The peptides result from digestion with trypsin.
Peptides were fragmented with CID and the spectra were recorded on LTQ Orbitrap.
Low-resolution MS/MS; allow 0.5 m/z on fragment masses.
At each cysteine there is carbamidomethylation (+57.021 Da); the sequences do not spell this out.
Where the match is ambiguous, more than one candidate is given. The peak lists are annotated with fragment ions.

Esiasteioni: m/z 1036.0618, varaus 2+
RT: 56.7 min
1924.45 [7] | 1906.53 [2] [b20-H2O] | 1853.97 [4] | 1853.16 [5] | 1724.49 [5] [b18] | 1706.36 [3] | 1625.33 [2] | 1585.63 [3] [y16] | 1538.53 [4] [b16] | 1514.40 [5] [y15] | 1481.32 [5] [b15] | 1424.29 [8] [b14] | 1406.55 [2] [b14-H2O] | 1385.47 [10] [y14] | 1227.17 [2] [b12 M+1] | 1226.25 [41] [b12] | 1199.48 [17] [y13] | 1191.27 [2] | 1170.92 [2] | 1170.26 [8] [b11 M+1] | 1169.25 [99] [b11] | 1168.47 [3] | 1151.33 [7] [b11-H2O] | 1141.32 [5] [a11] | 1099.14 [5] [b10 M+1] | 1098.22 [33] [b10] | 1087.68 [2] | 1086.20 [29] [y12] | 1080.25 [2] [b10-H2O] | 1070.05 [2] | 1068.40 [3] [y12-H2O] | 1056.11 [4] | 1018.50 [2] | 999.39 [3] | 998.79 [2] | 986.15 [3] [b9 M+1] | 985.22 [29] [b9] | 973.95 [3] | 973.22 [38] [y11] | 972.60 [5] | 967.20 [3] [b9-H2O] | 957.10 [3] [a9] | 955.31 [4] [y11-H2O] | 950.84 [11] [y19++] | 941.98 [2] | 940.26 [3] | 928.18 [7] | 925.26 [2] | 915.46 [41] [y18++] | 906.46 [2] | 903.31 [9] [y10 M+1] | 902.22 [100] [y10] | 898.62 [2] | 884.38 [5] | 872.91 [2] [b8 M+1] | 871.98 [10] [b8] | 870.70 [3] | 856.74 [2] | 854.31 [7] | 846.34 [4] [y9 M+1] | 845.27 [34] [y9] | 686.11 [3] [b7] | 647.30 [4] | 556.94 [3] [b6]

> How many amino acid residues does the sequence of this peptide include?
21 amino acid residues.

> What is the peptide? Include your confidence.
GLAPFAEWLLAGPTGGSVEAK
Probability correct: 90%

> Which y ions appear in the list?
y9, y10, y11, y12, y13, y14, y15, y16, y18 and y19.

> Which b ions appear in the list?
b6, b7, b8, b9, b10, b11, b12, b14, b15, b16 and b18.

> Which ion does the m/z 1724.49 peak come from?
mz=1724.49; ion=b18; description=the first 18 residues (GLAPFAEWLLAGPTGGSV), charge 1+

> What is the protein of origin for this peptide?
S1 motif domain-containing protein (C8U37_10567, A0A2T5IMY0), residues 126 to 146.